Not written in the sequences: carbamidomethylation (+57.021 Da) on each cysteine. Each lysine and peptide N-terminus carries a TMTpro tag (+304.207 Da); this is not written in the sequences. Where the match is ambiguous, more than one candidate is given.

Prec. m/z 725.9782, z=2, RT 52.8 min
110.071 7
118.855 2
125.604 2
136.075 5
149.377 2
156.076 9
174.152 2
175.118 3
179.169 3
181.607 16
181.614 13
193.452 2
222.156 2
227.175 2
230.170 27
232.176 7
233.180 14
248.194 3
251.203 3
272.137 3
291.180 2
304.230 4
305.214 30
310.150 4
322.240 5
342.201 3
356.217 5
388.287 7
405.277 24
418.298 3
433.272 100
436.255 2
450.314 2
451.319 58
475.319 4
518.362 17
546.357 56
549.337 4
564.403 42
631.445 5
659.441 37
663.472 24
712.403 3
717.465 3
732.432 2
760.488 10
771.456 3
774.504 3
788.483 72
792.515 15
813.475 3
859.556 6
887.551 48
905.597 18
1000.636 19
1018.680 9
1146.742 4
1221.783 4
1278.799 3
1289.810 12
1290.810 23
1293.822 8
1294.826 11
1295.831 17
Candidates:
#1 QILEVLK, probability 0.50
#2 QLIEVLK, probability 0.50
Leucine and isoleucine cannot be told apart here.
Peak labels for the leading candidate: b1 (433.272); b4 (788.483); y1 (451.319); b2 (546.357); b5 (887.551); y2 (564.403); b3 (659.441); tag ion (305.214); a1 (405.277); y3 (663.472); b6 (1000.636); y5 (905.597); a2 (518.362); y4 (792.515); a4 (760.488); y6 (1018.680); a5 (859.556); internal-ILE (356.217); a3 (631.445); b4-NH3 (771.456); internal-LEV (342.201); y4-H2O (774.504); parent-NH3++ (717.465); internal-IL (227.175)

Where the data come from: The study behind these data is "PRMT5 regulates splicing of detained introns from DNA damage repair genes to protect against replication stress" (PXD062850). Origin (species): Homo sapiens. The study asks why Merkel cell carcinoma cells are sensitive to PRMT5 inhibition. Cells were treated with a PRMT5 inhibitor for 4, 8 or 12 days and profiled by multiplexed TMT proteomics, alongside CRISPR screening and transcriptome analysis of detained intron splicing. Conditions of this sample: material: Merkel cell carcinoma cells. Digestion: trypsin. The peptide ions were fragmented by HCD; the mass spectrometer was Orbitrap Eclipse.